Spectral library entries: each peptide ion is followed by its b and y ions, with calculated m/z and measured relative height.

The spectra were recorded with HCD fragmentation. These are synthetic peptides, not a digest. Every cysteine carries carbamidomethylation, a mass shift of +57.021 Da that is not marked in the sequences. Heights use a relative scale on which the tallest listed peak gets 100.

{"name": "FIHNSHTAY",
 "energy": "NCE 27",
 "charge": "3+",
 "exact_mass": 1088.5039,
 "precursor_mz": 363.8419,
 "MZ": [182.081,199.613,253.118,261.160,289.632,354.166,368.680,398.219,415.183,419.204,454.722,471.725,578.257,599.294,692.300,736.353,829.359],
 "rel": [100,3,12,11,3,4,52,14,22,56,16,20,3,5,9,8,3],
 "label": ["y1","b3 2+","y2","b2","y5 2+","y3","b6 2+","b3","y7 2+","b7 2+","b8 2+","y8 2+","y5","b5","y6","b6","y7"]}

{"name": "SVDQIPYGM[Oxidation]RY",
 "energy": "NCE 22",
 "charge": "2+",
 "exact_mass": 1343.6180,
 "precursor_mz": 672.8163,
 "MZ": [187.108,302.135,401.681,430.193,542.239,543.277,579.766,705.302,802.355,915.439,1043.498,1158.525],
 "rel": [5,3,2,21,3,20,3,2,100,7,2,5],
 "label": ["b2","b3","y6 2+","b4","y4","b5","y9 2+","y5","y6","y7","y8","y9"]}

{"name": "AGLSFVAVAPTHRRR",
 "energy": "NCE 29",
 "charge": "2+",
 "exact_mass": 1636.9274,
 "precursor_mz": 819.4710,
 "MZ": [175.119,242.150,329.182,331.220,447.262,476.250,532.315,575.319,581.849,624.380,646.356,655.384,698.900,732.415,745.424,755.442,816.461,822.481,893.518,992.586,1063.623,1307.722,1463.823],
 "rel": [100,2,2,5,3,4,2,2,1,2,4,3,2,18,2,3,3,3,2,3,4,4,36],
 "label": ["y1","b3","b4","y2","y7 2+","b5","y9 2+","b6","y10 2+","y4","b7","y11 2+","y12 2+","b14 2+","b8","y13 2+","b9","y6","y7","y8","y9","b13","b14"]}

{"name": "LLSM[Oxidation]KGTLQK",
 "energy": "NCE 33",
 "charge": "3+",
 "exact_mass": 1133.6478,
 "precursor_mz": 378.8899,
 "MZ": [147.113,227.175,275.171,337.713,388.255,454.747,489.303,511.289,546.325,674.420],
 "rel": [100,9,19,6,11,20,11,10,46,34],
 "label": ["y1","b2","y2","y6 2+","y3","y8 2+","y4","y9 2+","y5","y6"]}

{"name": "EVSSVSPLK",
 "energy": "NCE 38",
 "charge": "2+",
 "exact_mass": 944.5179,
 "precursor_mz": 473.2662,
 "MZ": [147.113,229.118,260.197,357.250,359.211,444.282,543.350,630.382,717.414,816.483],
 "rel": [36,12,20,100,1,71,21,23,76,1],
 "label": ["y1","b2","y2","y3","y7 2+","y4","y5","y6","y7","y8"]}

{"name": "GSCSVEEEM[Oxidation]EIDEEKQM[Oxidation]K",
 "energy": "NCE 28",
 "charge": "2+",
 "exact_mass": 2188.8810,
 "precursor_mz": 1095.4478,
 "MZ": [294.148,305.091,392.123,422.207,491.192,550.302,620.234,679.344,749.277,785.834,808.387,850.355,878.320,899.890,923.414,943.406,1023.421,1025.355,1036.498,1154.398,1165.541,1267.482,1312.576,1382.509,1441.619,1570.661,1699.704,1798.772,1885.804],
 "rel": [40,20,10,30,20,60,20,40,20,20,60,50,20,20,100,30,40,10,40,20,50,30,30,30,70,70,50,10,10],
 "label": ["y2","b3","b4","y3","b5","y4","b6","y5","b7","y12 2+","y6","y13 2+","b8","y14 2+","y7","y15 2+","y16 2+","b9","y8","b10","y9","b11","y10","b12","y11","y12","y13","y14","y15"]}